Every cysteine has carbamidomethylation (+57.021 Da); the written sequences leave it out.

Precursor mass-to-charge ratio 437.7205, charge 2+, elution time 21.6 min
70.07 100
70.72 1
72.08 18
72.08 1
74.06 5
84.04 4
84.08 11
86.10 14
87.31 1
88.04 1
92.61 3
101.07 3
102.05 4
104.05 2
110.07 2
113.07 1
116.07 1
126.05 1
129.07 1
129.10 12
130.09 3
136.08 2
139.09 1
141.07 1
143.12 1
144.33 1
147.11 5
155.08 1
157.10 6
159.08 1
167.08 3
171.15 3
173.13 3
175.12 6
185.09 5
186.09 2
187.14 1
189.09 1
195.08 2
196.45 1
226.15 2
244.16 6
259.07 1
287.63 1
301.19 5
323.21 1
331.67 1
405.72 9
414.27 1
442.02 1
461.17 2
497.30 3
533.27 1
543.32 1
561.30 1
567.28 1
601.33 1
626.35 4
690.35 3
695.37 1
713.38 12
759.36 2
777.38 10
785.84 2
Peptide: PSEM[+15.9949]LGPK, probability 90% / SPERTER, probability 5%
Modified residues: oxidation on M4
Theoretical neutral mass: 873.4266 Da
Mass error: -0.2 ppm
Intensity explained: 74%
Neutral mass: 873.426 Da
Order not shown by the fragments: none
Ion assignments (top candidate): [(70.07, "imm P"), (86.10, "imm L/I"), (713.38, "y7-CH4SO"), (129.10, "y1-H2O"), (84.08, "imm K-NH3"), (777.38, "y7"), (405.72, "precursor-CH4SO^2+"), (157.10, "a2"), (244.16, "y2"), (147.11, "y1"), (301.19, "y3"), (185.09, "b2"), (84.04, "imm E-H2O"), (626.35, "y6-CH4SO"), (102.05, "imm E"), (130.09, "y1-NH3"), (497.30, "y5-CH4SO"), (690.35, "y6"), (167.08, "b2-H2O"), (104.05, "imm M"), (226.15, "y2-H2O"), (461.17, "b4"), (759.36, "y7-H2O"), (414.27, "y4"), (561.30, "y5"), (155.08, "int. GP"), (567.28, "b6-CH4SO")]

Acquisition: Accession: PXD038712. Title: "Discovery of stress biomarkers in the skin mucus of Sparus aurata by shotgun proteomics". The sample derives from Sparus aurata. Recorded for this sample: material: skin mucus; treatment: hypoxia. The peptides come from proteins digested with trypsin. Source instrument: Q Exactive.